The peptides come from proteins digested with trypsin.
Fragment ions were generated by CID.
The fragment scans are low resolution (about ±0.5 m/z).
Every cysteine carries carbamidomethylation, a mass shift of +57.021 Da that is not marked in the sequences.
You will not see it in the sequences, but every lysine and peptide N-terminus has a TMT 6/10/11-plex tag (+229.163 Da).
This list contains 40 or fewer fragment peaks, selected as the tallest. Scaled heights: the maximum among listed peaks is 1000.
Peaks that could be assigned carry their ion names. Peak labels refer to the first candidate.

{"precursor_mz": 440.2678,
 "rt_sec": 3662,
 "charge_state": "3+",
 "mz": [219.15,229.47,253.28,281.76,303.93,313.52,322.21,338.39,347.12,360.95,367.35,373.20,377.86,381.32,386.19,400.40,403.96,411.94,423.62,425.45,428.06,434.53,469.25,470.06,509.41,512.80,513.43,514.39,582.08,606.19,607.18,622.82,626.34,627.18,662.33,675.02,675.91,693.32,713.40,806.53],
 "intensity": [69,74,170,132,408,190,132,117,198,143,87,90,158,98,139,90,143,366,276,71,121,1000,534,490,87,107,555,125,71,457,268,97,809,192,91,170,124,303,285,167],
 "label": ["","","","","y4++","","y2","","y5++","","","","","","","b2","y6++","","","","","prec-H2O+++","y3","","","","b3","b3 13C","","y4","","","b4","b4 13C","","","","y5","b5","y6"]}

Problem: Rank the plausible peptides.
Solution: AVILSHFFR - very strong